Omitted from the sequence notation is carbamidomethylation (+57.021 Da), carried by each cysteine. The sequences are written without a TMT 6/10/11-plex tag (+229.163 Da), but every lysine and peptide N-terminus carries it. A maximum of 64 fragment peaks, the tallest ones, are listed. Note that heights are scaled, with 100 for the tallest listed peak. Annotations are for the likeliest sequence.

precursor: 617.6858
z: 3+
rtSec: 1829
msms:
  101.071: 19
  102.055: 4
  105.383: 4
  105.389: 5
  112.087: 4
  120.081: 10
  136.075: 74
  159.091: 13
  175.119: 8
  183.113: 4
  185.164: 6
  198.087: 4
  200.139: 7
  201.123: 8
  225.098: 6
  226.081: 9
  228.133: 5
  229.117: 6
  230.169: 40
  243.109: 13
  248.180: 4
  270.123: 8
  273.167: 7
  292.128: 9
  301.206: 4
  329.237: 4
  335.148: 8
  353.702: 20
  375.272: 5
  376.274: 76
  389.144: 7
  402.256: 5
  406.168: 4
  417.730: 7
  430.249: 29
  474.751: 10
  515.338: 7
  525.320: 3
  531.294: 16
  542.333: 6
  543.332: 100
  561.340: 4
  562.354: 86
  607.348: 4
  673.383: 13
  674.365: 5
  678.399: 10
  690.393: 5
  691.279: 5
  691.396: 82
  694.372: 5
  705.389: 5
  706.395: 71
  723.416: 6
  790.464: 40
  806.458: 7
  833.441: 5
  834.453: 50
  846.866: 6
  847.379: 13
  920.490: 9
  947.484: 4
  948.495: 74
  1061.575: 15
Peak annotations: 376.274 = y1, 562.354 = y2, 691.396 = y3, 790.464 = y4, 301.206 = b1, 430.249 = b2, 543.332 = b3, 706.395 = b4, 834.453 = b5, 948.495 = b6, 1061.575 = b7, 273.167 = y2-NH3++, 673.383 = y3-H2O, 674.365 = y3-NH3, 525.320 = b3-H2O, 402.256 = a2, 515.338 = a3, 678.399 = a4, 806.458 = a5, 200.139 = internal NL-CO, 201.123 = internal VE-CO, 228.133 = internal NL, 229.117 = internal VE, 243.109 = internal QN, 292.128 = internal YQ, 406.168 = internal YQN, 101.071 = immonium Q, 102.055 = immonium E, 136.075 = immonium Y, 159.091 = immonium W, 230.169 = intact tag
Leading candidate: AELYQNLVEWK
Confidence: 99%
Molecular formula: C81[13C]8H137N17[15N]2O23 | Theoretical neutral mass: 1850.0344 Da | Error: +0.6 ppm | Matched intensity: 80% | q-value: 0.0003 | Source protein: Poly [ADP-ribose] polymerase (A0A8V0ZUP5) | Protein positions: 1612-1622 | Taxon: Gallus gallus | Measured neutral mass: 1850.036 Da | Order not shown by the fragments: none

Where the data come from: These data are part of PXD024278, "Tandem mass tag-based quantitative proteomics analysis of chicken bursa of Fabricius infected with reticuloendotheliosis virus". Source species: Gallus gallus. The sample: strain: specific-pathogen-free chicken; material: bursa of Fabricius; fraction: 5. The digestion used trypsin. Mass spectrometer: Q Exactive Plus. Fragmentation method: HCD.